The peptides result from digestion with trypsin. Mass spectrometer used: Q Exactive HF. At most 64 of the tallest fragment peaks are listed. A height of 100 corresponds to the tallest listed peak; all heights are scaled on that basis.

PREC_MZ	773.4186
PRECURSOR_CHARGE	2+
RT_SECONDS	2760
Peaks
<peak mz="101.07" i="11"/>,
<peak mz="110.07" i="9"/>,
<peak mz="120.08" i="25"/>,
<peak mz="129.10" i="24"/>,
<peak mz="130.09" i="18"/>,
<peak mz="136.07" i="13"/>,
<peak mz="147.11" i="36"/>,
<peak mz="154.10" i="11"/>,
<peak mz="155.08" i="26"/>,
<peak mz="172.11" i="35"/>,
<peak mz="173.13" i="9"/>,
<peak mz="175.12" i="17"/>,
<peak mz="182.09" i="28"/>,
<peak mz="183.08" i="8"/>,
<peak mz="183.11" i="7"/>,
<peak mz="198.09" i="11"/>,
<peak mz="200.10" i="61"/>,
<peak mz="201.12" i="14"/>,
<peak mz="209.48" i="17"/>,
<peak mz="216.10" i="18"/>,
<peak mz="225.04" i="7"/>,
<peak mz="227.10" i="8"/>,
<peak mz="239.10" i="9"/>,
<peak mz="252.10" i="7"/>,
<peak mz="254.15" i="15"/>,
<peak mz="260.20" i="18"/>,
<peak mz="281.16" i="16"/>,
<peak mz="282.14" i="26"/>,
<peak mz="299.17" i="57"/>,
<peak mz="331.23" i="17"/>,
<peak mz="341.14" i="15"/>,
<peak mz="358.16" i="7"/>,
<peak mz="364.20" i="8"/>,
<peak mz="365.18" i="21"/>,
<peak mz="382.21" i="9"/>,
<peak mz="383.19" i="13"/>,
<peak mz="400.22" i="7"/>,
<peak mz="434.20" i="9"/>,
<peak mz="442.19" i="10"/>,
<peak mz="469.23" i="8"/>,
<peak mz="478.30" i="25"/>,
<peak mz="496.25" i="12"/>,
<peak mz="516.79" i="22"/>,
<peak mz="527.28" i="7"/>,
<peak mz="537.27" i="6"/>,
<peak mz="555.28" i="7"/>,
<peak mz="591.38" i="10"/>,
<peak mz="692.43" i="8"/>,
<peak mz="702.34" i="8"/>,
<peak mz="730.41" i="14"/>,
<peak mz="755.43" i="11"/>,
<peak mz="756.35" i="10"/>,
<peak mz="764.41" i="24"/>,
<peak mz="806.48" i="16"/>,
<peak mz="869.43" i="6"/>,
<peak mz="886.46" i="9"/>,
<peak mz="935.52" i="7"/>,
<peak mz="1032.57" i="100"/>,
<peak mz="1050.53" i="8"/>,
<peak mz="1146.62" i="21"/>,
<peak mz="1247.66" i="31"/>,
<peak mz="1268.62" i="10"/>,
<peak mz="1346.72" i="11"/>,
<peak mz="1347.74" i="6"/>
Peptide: QAVTNPQ(+0.98)NTLFAIK 70%; else QAVTNPQN(+0.98)TLFAIK 25%
Assignments (best match): 101.07 a1; 120.08 immonium F; 129.10 y1-H2O; 130.09 y1-NH3; 147.11 y1; 172.11 a2; 173.13 int VT-CO; 182.09 b2-H2O; 183.08 b2-NH3; 183.11 int VT-H2O; 198.09 int TN-H2O; 200.10 b2; 201.12 int VT; 216.10 int TN; 227.10 int PQ(+0.98); 260.20 y2; 281.16 b3-H2O; 282.14 b3-NH3; 299.17 b3; 331.23 y3; 341.14 int NPQ(+0.98); 382.21 b4-H2O; 383.19 b4-NH3; 400.22 b4; 442.19 int TNPQ(+0.98); 478.30 y4; 496.25 b5-H2O; 516.79 y9^2; 555.28 int PQ(+0.98)NTL; 591.38 y5; 692.43 y6; 702.34 int PQ(+0.98)NTLF; 764.41 parent-H2O^2; 806.48 y7; 935.52 y8; 1032.57 y9; 1050.53 b10-H2O; 1146.62 y10; 1247.66 y11; 1268.62 b12-H2O; 1346.72 y12